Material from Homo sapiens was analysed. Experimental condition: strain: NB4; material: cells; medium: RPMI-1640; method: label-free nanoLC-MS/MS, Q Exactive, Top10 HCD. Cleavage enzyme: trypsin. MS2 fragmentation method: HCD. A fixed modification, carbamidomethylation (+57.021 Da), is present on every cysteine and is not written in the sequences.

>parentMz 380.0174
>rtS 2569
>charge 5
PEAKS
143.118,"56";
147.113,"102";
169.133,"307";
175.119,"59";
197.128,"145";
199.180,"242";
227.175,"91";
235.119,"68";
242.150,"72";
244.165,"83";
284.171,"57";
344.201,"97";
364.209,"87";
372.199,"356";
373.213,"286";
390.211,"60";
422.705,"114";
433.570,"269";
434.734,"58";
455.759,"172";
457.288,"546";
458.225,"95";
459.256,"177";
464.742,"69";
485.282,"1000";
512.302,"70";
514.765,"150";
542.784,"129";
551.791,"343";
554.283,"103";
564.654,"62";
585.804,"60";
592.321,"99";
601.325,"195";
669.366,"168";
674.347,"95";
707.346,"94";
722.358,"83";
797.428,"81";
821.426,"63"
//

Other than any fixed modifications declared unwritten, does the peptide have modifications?
None to report.

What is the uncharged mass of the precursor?
Result 1895.051 Da; calc: (m/z − 1.00728) × 5.

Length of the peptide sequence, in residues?
16 amino acid residues.

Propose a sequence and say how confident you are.
RTNIIPVIEDARHPHK
Estimated probability: 0.99

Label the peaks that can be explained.
| m/z | ion |
|---|---|
| 147.113 | y1 |
| 169.133 | int PV-CO |
| 197.128 | int PV |
| 199.180 | int II-CO |
| 227.175 | int II |
| 235.119 | int HP |
| 284.171 | y2 |
| 344.201 | a3 |
| 372.199 | b3 |
| 373.213 | y6 2+ |
| 433.570 | y11 3+ |
| 457.288 | a4 |
| 485.282 | b4 |
| 542.784 | y9-H2O 2+ |
| 551.791 | y9 2+ |
| 554.283 | int PVIED |
| 592.321 | y10-H2O 2+ |
| 601.325 | y10 2+ |

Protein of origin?
rRNA 2'-O-methyltransferase fibrillarin (FBL, P22087), residues 207 to 222.

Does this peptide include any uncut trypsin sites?
2 skipped, after R1 and R12.

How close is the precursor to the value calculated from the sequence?
Expected m/z 380.0171; deviation +0.9 ppm.